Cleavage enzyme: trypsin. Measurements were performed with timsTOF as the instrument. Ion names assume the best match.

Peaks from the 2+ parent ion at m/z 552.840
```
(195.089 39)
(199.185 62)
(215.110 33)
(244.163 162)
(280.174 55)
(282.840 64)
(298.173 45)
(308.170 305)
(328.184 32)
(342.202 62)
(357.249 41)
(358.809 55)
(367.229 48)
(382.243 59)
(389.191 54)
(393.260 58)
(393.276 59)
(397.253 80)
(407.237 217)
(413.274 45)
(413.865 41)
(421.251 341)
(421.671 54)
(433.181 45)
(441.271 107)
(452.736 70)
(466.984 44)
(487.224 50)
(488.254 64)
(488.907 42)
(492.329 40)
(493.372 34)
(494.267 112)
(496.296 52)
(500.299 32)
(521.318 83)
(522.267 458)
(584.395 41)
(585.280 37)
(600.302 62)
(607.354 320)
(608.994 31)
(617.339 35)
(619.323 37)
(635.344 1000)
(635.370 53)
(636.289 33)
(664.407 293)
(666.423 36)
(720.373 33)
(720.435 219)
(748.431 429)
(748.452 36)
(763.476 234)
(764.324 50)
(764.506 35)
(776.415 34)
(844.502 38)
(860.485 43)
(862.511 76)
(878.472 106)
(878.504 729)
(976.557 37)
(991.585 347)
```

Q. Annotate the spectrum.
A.
244.163  y2
308.170  int LGH
328.184  int LDV
342.202  b3
357.249  y3
382.243  y7²⁺
407.237  int VLGH
413.274  a4
421.251  int LGHI
441.271  b4
496.296  y9²⁺
664.407  y6
720.435  a7
748.431  b7
763.476  y7
860.485  y8-H2O
878.504  y8
991.585  y9

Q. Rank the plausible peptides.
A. ILDVLGHIPK - 99%

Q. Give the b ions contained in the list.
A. b3, b4 and b7.

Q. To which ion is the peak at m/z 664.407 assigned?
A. You are looking at y6 at m/z 664.407, which corresponds to the last 6 residues (LGHIPK), charge 1+.

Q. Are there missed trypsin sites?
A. Zero missed sites.